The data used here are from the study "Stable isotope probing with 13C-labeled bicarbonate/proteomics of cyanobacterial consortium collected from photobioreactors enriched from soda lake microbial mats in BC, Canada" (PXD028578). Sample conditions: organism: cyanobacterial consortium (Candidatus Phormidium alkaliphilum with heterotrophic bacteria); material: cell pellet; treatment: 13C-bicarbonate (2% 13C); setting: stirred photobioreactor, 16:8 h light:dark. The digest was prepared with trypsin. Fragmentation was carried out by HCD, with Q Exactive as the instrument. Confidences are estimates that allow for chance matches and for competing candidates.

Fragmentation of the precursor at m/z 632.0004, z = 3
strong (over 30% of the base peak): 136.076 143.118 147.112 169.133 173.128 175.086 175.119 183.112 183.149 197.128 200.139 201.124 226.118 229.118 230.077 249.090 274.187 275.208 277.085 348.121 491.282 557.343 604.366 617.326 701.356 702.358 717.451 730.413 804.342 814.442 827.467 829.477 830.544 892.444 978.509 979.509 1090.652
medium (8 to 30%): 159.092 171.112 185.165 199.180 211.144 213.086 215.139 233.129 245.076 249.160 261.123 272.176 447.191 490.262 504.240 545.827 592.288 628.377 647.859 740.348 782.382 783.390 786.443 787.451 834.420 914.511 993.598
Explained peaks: 147.112: y(1) +K | 275.208: y(2) +K | 491.282: y(4) +TD | 604.366: y(5) +L | 717.451: y(6) +L | 993.598: y(8) +YI | 1090.652: y(9) +P | 545.827: y(9)++ | 277.085: b(2) +M(ox)E | 348.121: b(3) +A | 447.191: b(4) +V | 804.342: b(7) +LDE | 213.086: b(2)-CH4SO | 740.348: b(7)-CH4SO | 249.090: a(2) | 136.076: immonium Y
Likeliest peptide: M(ox)EAVLDEPYILLTDKK
Estimated confidence: almost certain, 99%
Mods: oxidation on M1; Molecular formula: C85H140N18O28S; Calculated mass: 1892.9805 Da; Error: -0.6 ppm; Matched intensity: 32%; Precursor neutral mass: 1892.979 Da; Order not shown by the fragments: M1-E2, L5-E7, Y9-I10, T13-D14